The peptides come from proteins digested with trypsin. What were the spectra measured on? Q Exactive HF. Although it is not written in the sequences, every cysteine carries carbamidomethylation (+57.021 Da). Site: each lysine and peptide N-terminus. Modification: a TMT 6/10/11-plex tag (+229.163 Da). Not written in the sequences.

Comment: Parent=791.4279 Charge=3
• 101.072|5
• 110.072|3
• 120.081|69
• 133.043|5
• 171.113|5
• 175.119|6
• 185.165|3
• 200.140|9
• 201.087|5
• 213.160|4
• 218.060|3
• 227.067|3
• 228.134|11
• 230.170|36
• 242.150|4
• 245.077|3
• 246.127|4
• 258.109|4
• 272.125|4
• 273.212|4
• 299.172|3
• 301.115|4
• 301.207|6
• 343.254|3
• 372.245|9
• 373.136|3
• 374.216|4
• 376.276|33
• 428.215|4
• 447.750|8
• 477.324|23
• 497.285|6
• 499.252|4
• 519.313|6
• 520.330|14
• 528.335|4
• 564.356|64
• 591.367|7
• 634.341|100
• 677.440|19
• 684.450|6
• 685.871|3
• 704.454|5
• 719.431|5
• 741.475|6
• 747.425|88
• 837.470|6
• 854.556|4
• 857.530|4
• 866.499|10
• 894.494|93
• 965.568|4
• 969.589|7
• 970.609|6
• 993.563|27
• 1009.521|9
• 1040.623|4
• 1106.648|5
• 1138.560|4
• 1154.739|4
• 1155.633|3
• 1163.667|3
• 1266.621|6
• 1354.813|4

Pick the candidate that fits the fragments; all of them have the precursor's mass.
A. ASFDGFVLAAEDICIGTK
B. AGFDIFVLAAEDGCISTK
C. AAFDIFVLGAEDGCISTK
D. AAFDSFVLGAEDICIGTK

Choose C, AAFDIFVLGAEDGCISTK. Per candidate, the matched b and y ions number 3 for A, 11 for B, 18 for C and 6 for D.

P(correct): 0.99
Peak annotations: imm F at 120.081, imm C(cam) at 133.043, int. LG at 171.113, int. VL-CO at 185.165, int. AE at 201.087, int. VL at 213.160, int. GC at 218.060, int. ED-H2O at 227.067, intact tag at 230.170, int. LGA at 242.150, int. ED at 245.077, int. GAE at 258.109, a1 at 273.212, b1 at 301.207, b2 at 372.245, int. GAED at 373.136, y1 at 376.276, y6 2+ at 447.750, y2 at 477.324, b3 at 519.313, y3 at 564.356, b4 at 634.341, y4 at 677.440, a5 at 719.431, b5 at 747.425, y5 at 837.470, a6 at 866.499, b6 at 894.494, a7 at 965.568, b7 at 993.563, y7 at 1009.521, b8 at 1106.648, y8 at 1138.560, b9 at 1163.667, y10 at 1266.621